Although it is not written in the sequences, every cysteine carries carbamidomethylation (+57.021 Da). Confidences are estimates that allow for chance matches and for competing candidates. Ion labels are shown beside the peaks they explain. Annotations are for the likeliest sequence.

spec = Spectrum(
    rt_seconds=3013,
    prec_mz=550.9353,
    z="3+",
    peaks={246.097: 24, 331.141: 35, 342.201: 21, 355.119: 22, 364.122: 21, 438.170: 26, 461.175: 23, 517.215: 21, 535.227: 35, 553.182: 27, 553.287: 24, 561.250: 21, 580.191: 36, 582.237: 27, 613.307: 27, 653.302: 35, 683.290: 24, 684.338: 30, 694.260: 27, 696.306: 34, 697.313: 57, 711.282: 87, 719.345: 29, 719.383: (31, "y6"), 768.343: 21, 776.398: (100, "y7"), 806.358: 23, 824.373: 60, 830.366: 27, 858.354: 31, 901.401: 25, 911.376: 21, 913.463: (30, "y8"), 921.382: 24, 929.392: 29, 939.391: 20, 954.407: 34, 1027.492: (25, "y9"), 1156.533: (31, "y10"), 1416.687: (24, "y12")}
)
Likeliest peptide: YAFIENHGCLIDAK - highly likely, 90%
Modifications: only the fixed ones
Chemical formula: C74H111N19O22S
Error: -1.9 ppm
Explained intensity: 19%
Bonds covered: 6 of 13
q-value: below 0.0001
Precursor neutral mass: 1649.784 Da

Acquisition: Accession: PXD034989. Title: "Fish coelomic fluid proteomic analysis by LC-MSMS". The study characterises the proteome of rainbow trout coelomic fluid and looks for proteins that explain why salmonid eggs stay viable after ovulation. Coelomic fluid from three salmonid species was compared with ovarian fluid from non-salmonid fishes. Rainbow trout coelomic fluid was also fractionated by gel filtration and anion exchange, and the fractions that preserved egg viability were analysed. Enzyme used for proteolysis: trypsin. Source instrument: timsTOF Pro.